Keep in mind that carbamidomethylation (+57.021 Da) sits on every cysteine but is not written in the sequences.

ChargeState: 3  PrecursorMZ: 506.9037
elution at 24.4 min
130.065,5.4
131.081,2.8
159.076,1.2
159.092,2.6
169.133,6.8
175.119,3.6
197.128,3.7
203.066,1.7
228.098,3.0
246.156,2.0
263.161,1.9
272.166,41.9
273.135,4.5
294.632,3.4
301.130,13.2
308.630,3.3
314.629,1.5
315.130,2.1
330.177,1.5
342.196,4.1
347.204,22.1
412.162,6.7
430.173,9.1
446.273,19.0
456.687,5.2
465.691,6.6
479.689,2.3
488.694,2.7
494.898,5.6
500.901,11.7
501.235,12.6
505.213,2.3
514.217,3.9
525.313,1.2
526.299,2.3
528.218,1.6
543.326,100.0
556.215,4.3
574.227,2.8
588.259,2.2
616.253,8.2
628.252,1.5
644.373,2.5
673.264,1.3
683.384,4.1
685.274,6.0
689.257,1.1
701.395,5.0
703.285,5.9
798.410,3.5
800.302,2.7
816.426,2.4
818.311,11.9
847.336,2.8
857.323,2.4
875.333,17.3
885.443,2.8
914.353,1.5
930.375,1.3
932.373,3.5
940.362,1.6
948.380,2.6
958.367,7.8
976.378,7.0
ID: HYEWSN[Deamidated]GTPVTAR 99%
Mods: deamidation on N6
Monoisotopic mass: 1517.6899 Da
Precursor error: -0.4 ppm
Share of listed intensity explained: 87%
Bonds covered: 11 of 12
Neutral mass: 1517.689 Da
Order taken from the database: H1-Y2
Interpreted peaks: 175.119 [y1+]; 246.156 [y2+]; 347.204 [y3+]; 446.273 [y4+]; 543.326 [y5+]; 272.166 [y5++]; 644.373 [y6+]; 701.395 [y7+]; 816.426 [y8+]; 301.130 [b2+]; 430.173 [b3+]; 616.253 [b4+]; 308.630 [b4++]; 703.285 [b5+]; 818.311 [b6+]; 875.333 [b7+]; 976.378 [b8+]; 488.694 [b8++]; 330.177 [y3-NH3+]; 525.313 [y5-H2O+]; 526.299 [y5-NH3+]; 263.161 [y5-H2O++]; 683.384 [y7-H2O+]; 342.196 [y7-H2O++]; 798.410 [y8-H2O+]; 885.443 [y9-H2O+]; 412.162 [b3-H2O+]; 685.274 [b5-H2O+]; 800.302 [b6-H2O+]; 857.323 [b7-H2O+]; 958.367 [b8-H2O+]; 479.689 [b8-H2O++]; 528.218 [b9-H2O++]; 273.135 [a2+]; 588.259 [a4+]; 847.336 [a7+]; 948.380 [a8+]; 500.901 [parent-H2O+++]; 131.081 [GT-CO internal]; 159.076 [GT internal]; 169.133 [PV-CO internal]; 197.128 [PV internal]; 203.066 [SN[Deamidated] internal]; 159.092 [W immonium]; 501.235 [parent-H2O+++ 13C]

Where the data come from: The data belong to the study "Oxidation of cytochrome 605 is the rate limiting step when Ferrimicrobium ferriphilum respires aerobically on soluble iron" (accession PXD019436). The sample derives from Ferrimicrobium acidiphilum DSM 19497. Sample conditions: run type: fraction series; strain: DSM 19497; material: cells; fraction: basic reverse phase fraction 06. Protease for the digest: trypsin. Mass spectrometer: Orbitrap Fusion. Fragmentation method: HCD.